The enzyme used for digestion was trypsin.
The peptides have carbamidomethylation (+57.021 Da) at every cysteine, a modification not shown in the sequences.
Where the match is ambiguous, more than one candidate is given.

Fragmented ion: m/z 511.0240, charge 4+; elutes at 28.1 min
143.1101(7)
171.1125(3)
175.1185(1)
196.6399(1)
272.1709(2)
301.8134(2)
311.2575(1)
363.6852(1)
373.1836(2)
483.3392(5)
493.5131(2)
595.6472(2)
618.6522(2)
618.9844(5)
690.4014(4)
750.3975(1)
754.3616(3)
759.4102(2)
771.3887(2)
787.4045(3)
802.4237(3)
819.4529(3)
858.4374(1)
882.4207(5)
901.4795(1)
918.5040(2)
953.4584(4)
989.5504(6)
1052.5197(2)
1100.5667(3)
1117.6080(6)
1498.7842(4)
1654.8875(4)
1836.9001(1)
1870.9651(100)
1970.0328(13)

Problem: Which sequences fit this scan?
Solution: AVSERPFHQAVEYVRPR (very high, 99%)

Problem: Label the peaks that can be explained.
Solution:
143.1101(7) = ?
171.1125(3) = b2
175.1185(1) = y1
196.6399(1) = ?
272.1709(2) = y2
301.8134(2) = ?
311.2575(1) = ?
363.6852(1) = ?
373.1836(2) = int. SER
483.3392(5) = ?
493.5131(2) = ?
595.6472(2) = ?
618.6522(2) = ?
618.9844(5) = ?
690.4014(4) = y5
750.3975(1) = ?
754.3616(3) = ?
759.4102(2) = a7
771.3887(2) = ?
787.4045(3) = b7
802.4237(3) = y6-NH3
819.4529(3) = y6
858.4374(1) = ?
882.4207(5) = ?
901.4795(1) = y7-NH3
918.5040(2) = y7
953.4584(4) = ?
989.5504(6) = y8
1052.5197(2) = b9
1100.5667(3) = ?
1117.6080(6) = y9
1498.7842(4) = y12
1654.8875(4) = y13
1836.9001(1) = ?
1870.9651(100) = y15
1970.0328(13) = y16

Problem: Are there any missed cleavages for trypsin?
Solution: Count: 0.

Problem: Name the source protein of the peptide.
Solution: alcohol dehydrogenase (SMACR_02442, A0A8S8ZTK0), residues 252 to 268.